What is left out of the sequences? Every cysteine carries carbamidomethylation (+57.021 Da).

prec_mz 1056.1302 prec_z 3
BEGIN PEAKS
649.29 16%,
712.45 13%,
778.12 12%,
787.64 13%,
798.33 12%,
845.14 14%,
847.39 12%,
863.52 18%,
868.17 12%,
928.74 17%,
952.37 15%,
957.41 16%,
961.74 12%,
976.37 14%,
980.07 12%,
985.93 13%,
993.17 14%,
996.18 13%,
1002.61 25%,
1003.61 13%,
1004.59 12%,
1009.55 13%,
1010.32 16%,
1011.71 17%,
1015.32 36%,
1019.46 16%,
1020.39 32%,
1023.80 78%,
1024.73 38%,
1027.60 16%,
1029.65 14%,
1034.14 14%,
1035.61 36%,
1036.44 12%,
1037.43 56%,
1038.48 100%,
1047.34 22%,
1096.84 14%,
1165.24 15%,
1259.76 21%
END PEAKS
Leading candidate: unidentified

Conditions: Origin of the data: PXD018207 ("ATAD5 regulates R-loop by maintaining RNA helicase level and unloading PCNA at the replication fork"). This one is from Homo sapiens. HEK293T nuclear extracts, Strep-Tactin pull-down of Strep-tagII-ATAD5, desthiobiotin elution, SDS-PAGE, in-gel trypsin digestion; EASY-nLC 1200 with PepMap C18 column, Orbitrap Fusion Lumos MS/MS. Sample conditions: strain: HEK293T; material: nuclear extract; treatment: bait Strep-tagII-ATAD5; extract: Strep-Tactin pull-down. Digestion enzyme: trypsin. Fragmentation: CID; instrument: Orbitrap Fusion Lumos. Expect fragment mass errors of up to 0.5 m/z.